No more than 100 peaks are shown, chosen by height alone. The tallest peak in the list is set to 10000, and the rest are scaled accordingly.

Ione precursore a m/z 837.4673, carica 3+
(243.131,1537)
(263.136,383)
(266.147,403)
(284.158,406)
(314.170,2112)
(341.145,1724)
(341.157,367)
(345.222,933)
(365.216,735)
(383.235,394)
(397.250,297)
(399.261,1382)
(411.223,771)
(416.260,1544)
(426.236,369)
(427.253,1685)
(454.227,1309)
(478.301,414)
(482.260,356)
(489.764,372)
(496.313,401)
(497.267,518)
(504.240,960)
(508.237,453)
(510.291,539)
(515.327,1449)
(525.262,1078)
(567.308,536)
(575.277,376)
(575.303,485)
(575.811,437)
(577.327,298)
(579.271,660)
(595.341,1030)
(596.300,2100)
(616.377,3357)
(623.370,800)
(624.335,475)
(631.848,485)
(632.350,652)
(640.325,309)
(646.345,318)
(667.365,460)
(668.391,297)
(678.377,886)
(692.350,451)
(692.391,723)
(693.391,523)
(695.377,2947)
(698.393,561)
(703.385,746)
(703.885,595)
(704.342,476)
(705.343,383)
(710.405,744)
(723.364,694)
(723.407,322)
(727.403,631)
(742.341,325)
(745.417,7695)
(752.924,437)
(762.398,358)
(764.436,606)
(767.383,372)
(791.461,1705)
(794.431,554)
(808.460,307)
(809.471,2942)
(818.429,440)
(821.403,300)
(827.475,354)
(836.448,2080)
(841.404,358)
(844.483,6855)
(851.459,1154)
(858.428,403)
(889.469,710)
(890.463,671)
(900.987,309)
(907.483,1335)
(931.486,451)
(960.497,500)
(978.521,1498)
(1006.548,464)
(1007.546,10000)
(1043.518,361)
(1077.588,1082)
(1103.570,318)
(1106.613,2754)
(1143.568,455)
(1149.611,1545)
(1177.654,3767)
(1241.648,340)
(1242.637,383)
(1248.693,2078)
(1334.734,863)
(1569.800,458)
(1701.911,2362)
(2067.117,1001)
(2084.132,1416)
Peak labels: 345.22 = y3, 416.26 = y4, 515.33 = y5, 616.38 = y6, 745.42 = y7, 844.48 = y8, 1007.55 = y9, 1106.61 = y10, 1177.65 = y11, 1248.69 = y12, 1701.91 = y16, 851.46 = y16^2, 900.99 = y17^2, 2084.13 = y20, 243.13 = b2, 314.17 = b3, 427.25 = b4, 623.37 = b6, 710.41 = b7, 809.47 = b8, 1149.61 = b11, 727.40 = y7-H2O, 2067.12 = y20-NH3, 692.39 = b7-H2O, 791.46 = b8-H2O, 399.26 = a4, 263.14 = internal VY, 266.15 = internal PVS-H2O, 284.16 = internal PVS, 341.15 = internal PEN, 411.22 = internal EALP, 454.23 = internal PENI, 525.26 = internal PENIA, 596.30 = internal PENIAA, 693.39 = b7-H2O 13C
Likeliest peptide: IEALPVSVPENIAAVYVETVAVAR
Posterior probability: 99%
Alternatives: none
Modifications: none | Molecular formula: C114H188N28O35 | Calculated monoisotopic mass: 2509.3792 Da | Backbone bonds with an ion: 17 of 23 | Source protein: Vitellogenin-1-like (LOC116055247, A0A8D0DBR7) | Position in protein: 891-914

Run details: The proteins were cleaved with trypsin. Instrument = timsTOF Pro.